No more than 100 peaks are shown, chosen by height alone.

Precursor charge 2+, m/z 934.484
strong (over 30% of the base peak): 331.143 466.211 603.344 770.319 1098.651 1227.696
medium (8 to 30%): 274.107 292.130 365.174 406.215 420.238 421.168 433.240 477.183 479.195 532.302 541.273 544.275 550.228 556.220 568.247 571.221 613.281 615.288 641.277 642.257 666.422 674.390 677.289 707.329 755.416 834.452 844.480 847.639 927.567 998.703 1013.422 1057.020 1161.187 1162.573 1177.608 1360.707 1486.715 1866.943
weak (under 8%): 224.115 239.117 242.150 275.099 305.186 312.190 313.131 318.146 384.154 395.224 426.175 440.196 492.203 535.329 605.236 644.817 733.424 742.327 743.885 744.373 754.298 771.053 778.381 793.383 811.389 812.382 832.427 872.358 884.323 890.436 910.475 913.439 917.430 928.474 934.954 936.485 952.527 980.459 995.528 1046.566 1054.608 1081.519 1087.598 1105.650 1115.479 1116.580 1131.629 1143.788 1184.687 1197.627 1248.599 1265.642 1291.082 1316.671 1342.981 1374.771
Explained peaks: 305.19 [y3], 433.24 [y5], 532.30 [y6], 603.34 [y7], 674.39 [y8], 1098.65 [y12], 1227.70 [y13], 1374.77 [y14], 331.14 [b3], 641.28 [b5], 770.32 [b6], 980.46 [b8], 1081.52 [b9], 1265.64 [b11], 313.13 [b3-H2O], 477.18 [b4-NH3], 1248.60 [b11-NH3], 613.28 [a5], 742.33 [a6], 242.15 [int. AAV], 312.19 [int. PLT]
Top hit: MAQYFEPLTLAAVGAASK
Estimated confidence: very strong
PTMs: none
Calculated monoisotopic mass: 1866.9550 Da
Backbone bonds with an ion: 11 of 17
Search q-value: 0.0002
Taxon: Homo sapiens
Termini: one end was not made by the enzyme

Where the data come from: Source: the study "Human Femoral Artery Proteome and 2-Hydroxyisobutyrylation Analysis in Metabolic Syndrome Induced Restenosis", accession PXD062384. Sample origin: Homo sapiens. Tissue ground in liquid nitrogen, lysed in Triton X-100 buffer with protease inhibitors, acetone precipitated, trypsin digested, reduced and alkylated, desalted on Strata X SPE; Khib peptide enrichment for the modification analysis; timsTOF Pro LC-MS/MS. Digest: trypsin. Spectra from timsTOF Pro. Note that fragments of known charge are reported as if singly charged.